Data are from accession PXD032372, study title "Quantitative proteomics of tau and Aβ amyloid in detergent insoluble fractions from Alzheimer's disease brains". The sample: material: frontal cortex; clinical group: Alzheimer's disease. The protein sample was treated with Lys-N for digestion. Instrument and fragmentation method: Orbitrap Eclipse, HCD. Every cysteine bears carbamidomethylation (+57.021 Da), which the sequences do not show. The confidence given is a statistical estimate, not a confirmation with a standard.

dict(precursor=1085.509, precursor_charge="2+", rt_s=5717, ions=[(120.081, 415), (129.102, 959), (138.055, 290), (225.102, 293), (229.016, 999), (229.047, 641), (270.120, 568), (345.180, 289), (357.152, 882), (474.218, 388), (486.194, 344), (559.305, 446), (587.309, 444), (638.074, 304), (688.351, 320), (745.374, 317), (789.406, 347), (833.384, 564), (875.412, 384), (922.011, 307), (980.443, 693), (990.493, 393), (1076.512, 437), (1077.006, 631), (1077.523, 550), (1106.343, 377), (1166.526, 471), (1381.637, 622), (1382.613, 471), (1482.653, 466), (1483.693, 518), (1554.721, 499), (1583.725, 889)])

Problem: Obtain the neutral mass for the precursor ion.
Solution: A neutral mass of 2169.003 Da follows from (m/z − 1.00728) × 2.

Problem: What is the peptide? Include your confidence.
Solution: KSEEITTGSAWFSFLESHN, 0.99

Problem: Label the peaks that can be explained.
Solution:
immonium F: 120.081
y2+: 270.120
b3+: 345.180
y3+: 357.152
b4+: 474.218
y4+: 486.194
a5+: 559.305
b5+: 587.309
b6+: 688.351
b7+: 789.406
y7+: 833.384
y8+: 980.443
parent-H2O++: 1076.512
parent-NH3++: 1077.006
y9+: 1166.526
y12+: 1381.637
y13+: 1482.653
b14-NH3+: 1554.721
y14+: 1583.725